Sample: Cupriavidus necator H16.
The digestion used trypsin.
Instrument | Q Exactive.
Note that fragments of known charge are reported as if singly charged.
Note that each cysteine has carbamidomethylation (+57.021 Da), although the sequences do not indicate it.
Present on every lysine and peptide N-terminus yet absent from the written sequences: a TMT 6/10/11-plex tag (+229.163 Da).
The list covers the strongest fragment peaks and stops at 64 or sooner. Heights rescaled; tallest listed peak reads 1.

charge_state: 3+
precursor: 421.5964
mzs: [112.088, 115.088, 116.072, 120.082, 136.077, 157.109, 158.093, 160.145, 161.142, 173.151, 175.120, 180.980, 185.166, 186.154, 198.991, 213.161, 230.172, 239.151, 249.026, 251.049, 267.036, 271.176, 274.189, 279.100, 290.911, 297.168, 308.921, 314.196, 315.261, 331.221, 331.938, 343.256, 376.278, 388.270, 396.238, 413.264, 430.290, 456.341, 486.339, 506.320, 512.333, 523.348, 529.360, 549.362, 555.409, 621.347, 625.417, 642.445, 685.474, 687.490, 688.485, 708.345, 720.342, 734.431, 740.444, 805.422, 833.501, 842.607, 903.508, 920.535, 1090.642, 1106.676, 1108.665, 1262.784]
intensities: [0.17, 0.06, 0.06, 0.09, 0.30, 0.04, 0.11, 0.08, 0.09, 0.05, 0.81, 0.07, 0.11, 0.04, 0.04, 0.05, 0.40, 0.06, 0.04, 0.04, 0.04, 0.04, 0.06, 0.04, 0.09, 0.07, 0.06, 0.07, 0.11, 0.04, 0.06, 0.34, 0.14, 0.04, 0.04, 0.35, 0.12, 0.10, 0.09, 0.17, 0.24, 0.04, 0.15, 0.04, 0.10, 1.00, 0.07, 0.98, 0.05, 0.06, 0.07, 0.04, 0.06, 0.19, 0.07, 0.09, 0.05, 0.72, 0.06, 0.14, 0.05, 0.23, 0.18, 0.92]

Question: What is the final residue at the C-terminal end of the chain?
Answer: Arginine, i.e. R.

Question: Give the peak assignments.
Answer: 112.088 imm(R-NH3), 136.077 imm(Y), 157.109 y1-H2O, 158.093 y1-NH3, 175.120 y1, 185.166 internal LV-CO, 213.161 internal LV, 230.172 tag ion, 279.100 internal YD, 314.196 y2-NH3, 315.261 a1, 331.221 y2, 343.256 b1, 413.264 y3-NH3, 430.290 y3, 506.320 b2, 512.333 y4-NH3, 529.360 y4, 621.347 b3, 625.417 y5-NH3, 642.445 y5, 734.431 b4, 740.444 y6-NH3, 833.501 b5, 903.508 y7-NH3, 920.535 y7, 1262.784 parent

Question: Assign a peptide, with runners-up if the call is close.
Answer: LYDLVVRR [99%]

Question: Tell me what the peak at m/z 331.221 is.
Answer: m/z 331.221 is labelled y2, which refers to the last 2 residues (RR), charge 1+.